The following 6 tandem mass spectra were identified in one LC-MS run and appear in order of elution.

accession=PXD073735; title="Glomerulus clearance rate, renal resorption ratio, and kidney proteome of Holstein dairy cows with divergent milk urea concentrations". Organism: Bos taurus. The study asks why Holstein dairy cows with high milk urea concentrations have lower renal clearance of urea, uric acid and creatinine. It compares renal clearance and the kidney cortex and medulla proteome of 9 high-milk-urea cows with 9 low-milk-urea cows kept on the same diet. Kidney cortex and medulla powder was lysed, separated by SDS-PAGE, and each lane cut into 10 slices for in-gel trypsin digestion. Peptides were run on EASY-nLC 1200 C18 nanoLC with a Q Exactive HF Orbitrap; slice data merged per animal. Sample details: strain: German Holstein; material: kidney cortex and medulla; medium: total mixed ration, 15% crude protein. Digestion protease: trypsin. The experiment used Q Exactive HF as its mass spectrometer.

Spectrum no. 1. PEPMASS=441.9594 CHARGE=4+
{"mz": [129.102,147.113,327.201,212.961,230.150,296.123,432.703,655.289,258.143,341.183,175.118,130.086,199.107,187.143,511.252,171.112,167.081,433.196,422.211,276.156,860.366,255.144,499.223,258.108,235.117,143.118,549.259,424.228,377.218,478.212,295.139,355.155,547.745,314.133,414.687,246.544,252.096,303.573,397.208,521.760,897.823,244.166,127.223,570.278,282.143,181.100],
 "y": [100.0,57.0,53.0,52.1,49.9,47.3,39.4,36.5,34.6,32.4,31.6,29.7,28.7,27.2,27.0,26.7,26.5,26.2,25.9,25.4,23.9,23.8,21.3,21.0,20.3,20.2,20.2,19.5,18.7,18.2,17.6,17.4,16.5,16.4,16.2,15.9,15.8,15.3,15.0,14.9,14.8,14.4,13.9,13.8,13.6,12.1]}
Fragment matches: 147.113 y1 +K; 276.156 y2 +E; 549.259 y5 +SGE; 860.366 y8 +HSS; 499.223 y9^2 +H; 547.745 y10^2 +P; 655.289 y13^2 +GAS; 521.760 b11^2; 129.102 y1-H2O; 130.086 y1-NH3; 258.143 y2-H2O
Ranked matches: {"GSPTLGASPHHSSSGEEK": "good"}
Elemental formula: C72H113N23O29
Matched intensity: 31%
Measured neutral mass: 1763.808 Da

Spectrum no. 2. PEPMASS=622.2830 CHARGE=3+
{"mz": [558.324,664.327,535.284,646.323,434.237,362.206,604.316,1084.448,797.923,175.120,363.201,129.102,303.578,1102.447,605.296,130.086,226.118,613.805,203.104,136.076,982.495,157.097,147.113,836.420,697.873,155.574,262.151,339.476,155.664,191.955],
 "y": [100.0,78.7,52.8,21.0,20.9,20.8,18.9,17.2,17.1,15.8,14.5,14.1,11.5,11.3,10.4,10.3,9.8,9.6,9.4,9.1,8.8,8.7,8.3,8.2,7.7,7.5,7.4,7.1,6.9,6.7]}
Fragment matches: 175.120 y1 +R; 363.201 y3 +ST; 434.237 y4 +A; 535.284 y5 +T; 664.327 y6 +E; 203.104 b2 +TT; 1102.447 b10; 646.323 y6-H2O; 1084.448 b10-H2O
Ranked matches: {"TTDLHTC[Propionamide]GDSVETASTR": "good"}
Elemental formula: C73H121N23O32S
Matched intensity: 44%
Measured neutral mass: 1863.827 Da

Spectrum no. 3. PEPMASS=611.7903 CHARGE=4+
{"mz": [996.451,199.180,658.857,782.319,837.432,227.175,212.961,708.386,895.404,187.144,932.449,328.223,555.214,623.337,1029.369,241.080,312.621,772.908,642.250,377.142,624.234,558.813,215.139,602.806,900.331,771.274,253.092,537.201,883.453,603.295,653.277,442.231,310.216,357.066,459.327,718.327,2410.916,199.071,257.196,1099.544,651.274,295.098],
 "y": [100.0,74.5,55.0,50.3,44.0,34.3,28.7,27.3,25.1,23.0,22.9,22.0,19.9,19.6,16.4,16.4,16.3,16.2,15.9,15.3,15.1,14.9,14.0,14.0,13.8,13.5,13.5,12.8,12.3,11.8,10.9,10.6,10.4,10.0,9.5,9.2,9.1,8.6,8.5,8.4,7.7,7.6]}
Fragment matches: 459.327 y4; 558.813 y10^2; 623.337 y11^2 +E; 658.857 y12^2 +A; 708.386 y13^2 +V; 772.908 y14^2 +E; 837.432 y15^2 +E; 253.092 b2 +DH; 555.214 b5 +SSQ; 642.250 b6 +S; 900.331 b8 +EE; 1029.369 b9 +E; 257.196 y2-H2O; 537.201 b5-H2O; 624.234 b6-H2O; 312.621 b6-H2O^2; 377.142 b7-H2O^2
Ranked matches: {"DHSSQSEEEVAEGEKEVDALKK": "good"}
Elemental formula: C100H162N28O43
Matched intensity: 38%
Measured neutral mass: 2443.132 Da
Likely interfering peptide: LITLEEEM[Oxidation]TK, 2+, precursor 611.82. Ions: 227.175 b2; 328.223 b3; 653.277 y5; 782.319 y6; 895.404 y7; 996.451 y8

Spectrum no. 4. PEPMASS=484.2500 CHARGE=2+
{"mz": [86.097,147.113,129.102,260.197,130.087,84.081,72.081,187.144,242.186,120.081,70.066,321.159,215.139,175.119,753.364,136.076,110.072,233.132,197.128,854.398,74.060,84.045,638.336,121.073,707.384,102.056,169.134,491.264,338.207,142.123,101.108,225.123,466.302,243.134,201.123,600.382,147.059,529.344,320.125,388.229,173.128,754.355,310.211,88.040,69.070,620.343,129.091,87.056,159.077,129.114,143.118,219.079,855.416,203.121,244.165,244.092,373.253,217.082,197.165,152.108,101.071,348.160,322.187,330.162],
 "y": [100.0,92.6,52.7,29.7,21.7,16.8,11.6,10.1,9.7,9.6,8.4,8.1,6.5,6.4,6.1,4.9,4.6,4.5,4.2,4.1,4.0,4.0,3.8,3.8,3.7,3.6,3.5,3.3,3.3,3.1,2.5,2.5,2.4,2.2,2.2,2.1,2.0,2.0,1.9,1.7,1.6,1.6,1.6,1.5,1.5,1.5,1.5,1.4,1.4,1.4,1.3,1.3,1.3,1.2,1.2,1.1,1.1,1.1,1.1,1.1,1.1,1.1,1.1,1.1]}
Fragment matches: 147.113 y1 +K; 321.159 y2 +C[Propionamide]; 491.264 y4 +GL; 638.336 y5 +F; 753.364 y6 +D; 854.398 y7 +T; 215.139 b2 +IT; 330.162 b3 +D; 129.102 y1-H2O; 130.087 y1-NH3; 197.128 b2-H2O; 187.144 a2; 217.082 TD internal; 320.125 DFG internal; 74.060 Imm-T; 84.081 Imm-K-NH3; 86.097 Imm-L/I; 88.040 Imm-D; 101.108 Imm-K; 120.081 Imm-F
Ranked matches: {"ITDFGLC[Propionamide]K": "good", "LTDFGLC[Propionamide]K": "speculative"}
Elemental formula: C43H70N10O13S
Matched intensity: 70%
Measured neutral mass: 966.485 Da

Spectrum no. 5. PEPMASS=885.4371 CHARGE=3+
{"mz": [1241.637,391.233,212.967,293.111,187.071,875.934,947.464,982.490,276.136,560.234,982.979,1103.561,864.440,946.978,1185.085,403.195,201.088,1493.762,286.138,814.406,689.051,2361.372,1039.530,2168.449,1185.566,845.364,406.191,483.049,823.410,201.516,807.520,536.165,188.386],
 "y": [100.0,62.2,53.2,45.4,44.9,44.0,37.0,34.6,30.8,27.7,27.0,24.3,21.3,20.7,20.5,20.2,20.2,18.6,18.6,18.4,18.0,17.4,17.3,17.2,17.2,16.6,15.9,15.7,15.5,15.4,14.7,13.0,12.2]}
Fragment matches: 391.233 y3 +PFK; 1241.637 y12; 946.978 y17^2; 982.490 y18^2 +A; 1103.561 y20^2 +EL; 1185.085 y21^2 +Y; 823.410 y22^3 +V; 187.071 b2 +EG; 286.138 b3 +V; 814.406 y15-NH3^2; 560.234 b5-H2O; 276.136 FQ internal; 293.111 YE internal
Ranked matches: {"EGVYELATFQM[Oxidation]KPGGPALWGDPFK": "good"}
Elemental formula: C124H180N28O35S
Matched intensity: 52%
Measured neutral mass: 2653.289 Da

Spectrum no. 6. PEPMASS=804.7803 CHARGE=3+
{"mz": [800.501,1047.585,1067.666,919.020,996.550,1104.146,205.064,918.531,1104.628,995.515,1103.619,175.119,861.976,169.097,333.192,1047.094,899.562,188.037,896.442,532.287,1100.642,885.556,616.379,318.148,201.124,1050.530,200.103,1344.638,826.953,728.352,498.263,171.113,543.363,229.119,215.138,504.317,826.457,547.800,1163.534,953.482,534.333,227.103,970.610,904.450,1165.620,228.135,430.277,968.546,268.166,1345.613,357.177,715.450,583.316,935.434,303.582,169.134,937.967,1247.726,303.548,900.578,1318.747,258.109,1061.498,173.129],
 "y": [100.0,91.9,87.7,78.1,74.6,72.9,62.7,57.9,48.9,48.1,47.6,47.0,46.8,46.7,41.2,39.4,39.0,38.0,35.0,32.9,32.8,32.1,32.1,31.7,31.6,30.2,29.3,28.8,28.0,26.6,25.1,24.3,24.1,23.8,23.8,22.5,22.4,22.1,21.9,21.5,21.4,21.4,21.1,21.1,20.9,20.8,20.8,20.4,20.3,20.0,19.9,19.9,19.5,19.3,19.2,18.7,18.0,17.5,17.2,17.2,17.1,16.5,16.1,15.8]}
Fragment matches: 333.192 y2 +WK; 616.379 y5 +GLI; 715.450 y6 +V; 885.556 y8 +GL; 1100.642 y10 +SQ; 1247.726 y11 +F; 1318.747 y12 +A; 728.352 b6; 896.442 b8 +PA; 995.515 b9 +V; 498.263 b9^2; 547.800 b10^2 +V; 1165.620 b11 +A; 583.316 b11^2
Ranked matches: {"KEENQVPAVVAFSQGLVGLIWK": "good"}
Elemental formula: C112H178N28O31
Matched intensity: 18%
Measured neutral mass: 2411.319 Da